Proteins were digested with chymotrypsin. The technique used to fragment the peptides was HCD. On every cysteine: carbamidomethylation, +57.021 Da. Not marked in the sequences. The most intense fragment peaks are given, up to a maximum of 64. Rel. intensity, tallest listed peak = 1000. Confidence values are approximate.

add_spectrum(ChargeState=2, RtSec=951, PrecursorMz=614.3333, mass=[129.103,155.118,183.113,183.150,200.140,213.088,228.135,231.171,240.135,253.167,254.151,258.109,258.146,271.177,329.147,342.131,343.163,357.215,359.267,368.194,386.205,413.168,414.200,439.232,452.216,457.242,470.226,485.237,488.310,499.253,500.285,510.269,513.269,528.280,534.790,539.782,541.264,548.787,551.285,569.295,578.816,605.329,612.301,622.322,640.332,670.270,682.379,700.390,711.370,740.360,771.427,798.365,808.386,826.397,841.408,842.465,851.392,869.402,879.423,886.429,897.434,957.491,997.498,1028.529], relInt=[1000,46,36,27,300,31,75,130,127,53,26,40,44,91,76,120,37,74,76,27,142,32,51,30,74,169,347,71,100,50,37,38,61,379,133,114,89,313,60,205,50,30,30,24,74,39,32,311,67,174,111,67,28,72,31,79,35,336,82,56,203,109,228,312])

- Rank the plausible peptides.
  AKADAAPDEKVL
Certainty: 99%

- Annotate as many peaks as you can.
  183.113: b2-NH3
200.140: b2
213.088: int PD
231.171: y2
240.135: int AAP
253.167: b3-H2O
254.151: b3-NH3
258.109: int ADA
258.146: int EK
271.177: b3
329.147: int ADAA
342.131: int PDE
357.215: int EKV
359.267: y3
368.194: b4-H2O
386.205: b4
413.168: int APDE
439.232: b5-H2O
457.242: b5
470.226: int PDEK
488.310: y4
499.253: b10++
500.285: a6
510.269: b6-H2O
528.280: b6
539.782: b11-H2O++
548.787: b11++
569.295: int PDEKV
578.816: y11++
605.329: p-H2O++
682.379: y6-H2O
700.390: y6
740.360: b8
771.427: y7
841.408: a9
842.465: y8
851.392: b9-H2O
869.402: b9
957.491: y9
997.498: b10
1028.529: y10

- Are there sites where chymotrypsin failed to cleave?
  None.